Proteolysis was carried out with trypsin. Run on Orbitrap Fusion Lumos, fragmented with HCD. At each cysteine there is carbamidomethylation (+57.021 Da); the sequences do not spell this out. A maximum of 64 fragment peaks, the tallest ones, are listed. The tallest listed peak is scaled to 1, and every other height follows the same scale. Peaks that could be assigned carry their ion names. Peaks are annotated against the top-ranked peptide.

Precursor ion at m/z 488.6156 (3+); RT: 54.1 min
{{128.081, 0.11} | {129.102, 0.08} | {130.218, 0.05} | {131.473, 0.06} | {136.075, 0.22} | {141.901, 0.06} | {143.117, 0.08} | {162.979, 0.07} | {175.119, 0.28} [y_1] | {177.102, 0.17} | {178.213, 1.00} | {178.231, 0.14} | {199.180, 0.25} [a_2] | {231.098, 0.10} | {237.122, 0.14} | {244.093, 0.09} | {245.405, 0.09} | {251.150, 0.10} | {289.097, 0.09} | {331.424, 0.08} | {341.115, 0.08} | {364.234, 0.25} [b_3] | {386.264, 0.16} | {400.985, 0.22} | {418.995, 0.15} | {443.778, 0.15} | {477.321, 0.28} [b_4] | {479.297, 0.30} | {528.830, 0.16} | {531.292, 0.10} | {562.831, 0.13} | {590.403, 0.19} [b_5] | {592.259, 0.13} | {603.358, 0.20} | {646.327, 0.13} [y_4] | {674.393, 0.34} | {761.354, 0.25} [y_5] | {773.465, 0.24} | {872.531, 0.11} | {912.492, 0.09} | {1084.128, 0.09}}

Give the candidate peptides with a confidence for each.
LLHIIIDDNK[+114.0429]R [near certain]

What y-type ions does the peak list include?
y1, y4 and y5.

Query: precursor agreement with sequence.
The mass error is -0.4 ppm, as the calculated m/z is 488.6158.